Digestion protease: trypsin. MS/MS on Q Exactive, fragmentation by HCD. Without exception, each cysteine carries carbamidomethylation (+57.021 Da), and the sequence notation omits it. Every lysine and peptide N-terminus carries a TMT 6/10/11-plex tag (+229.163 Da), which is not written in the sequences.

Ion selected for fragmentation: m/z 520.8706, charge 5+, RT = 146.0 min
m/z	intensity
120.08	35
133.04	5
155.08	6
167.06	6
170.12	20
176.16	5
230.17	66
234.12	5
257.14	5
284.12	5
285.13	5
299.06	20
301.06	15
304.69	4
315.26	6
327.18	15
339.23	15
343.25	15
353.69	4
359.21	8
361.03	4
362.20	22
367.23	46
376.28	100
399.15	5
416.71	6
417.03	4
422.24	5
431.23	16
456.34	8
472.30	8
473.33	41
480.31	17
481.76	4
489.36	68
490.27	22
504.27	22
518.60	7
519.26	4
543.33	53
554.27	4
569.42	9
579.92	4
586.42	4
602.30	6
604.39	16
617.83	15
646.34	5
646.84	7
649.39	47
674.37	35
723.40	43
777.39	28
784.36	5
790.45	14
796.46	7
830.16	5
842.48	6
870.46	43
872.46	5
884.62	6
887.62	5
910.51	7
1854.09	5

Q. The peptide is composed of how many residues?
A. Length: 17 residues.

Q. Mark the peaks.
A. 376.28 -> y1 +K; 489.36 -> y2 +L; 649.39 -> y3 +C; 796.46 -> y4 +F; 910.51 -> y5 +N; 367.23 -> b1 +H; 480.31 -> b2 +L; 304.69 -> b3 2+ +Q; 723.40 -> b4 +D; 362.20 -> b4 2+; 870.46 -> b5 +F; 504.27 -> b6 2+ +H; 617.83 -> b8 2+ +LN; 646.34 -> b9 2+ +G; 431.23 -> b9 3+; 777.39 -> b11 2+ +FD; 518.60 -> b11 3+; 602.30 -> b13 3+ +HN; 353.69 -> b4-NH3 2+; 339.23 -> a1; 842.48 -> a5; 257.14 -> int FH-CO; 285.13 -> int FH; 120.08 -> Imm-F; 133.04 -> Imm-C(cam); 230.17 -> intact tag; 646.84 -> b9 2+ iso1

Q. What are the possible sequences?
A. HLQDFHLNGFDHNFCLK
Estimated confidence: confident, 99%
Also possible: none close

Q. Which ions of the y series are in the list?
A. y1, y2, y3, y4 and y5.

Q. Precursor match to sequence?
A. The deviation from the calculated m/z of 520.8705 is +0.2 ppm.